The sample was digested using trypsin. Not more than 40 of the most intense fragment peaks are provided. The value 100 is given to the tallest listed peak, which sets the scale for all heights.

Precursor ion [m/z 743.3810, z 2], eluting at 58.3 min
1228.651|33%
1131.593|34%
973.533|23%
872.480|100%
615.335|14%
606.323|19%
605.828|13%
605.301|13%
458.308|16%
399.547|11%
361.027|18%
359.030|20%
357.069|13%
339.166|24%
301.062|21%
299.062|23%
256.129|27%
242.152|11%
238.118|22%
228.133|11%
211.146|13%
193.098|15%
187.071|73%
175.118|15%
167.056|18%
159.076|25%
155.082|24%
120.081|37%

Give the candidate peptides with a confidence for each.
DAAPGTTPTTDLLGR
Confidence in the match: near certain, 99%
Competing matches: none close

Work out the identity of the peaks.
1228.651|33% y(12)
1131.593|34% y(11)
973.533|23% y(9)
872.480|100% y(8)
615.335|14% ?
606.323|19% y(12)-17^2
605.828|13% y(12)-18^2
605.301|13% ?
458.308|16% y(4)
399.547|11% ?
361.027|18% ?
359.030|20% ?
357.069|13% ?
339.166|24% ?
301.062|21% ?
299.062|23% ?
256.129|27% PGT internal
242.152|11% ?
238.118|22% PGT-18 internal
228.133|11% ?
211.146|13% ?
193.098|15% ?
187.071|73% b(2)
175.118|15% y(1)
167.056|18% ?
159.076|25% a(2)
155.082|24% PG internal
120.081|37% ?

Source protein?
Dynein heavy chain, cytoplasmic (PTSG_06350, F2UCN3, Salpingoeca rosetta), residues 1933 to 1947.

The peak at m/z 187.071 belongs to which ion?
m/z 187.071 = b(2); the first 2 residues (DA), charge 1+.

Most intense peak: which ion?
The ion observed at m/z 872.480 is y(8). It represents the last 8 residues (PTTDLLGR), charge 1+.

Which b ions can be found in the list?
b2.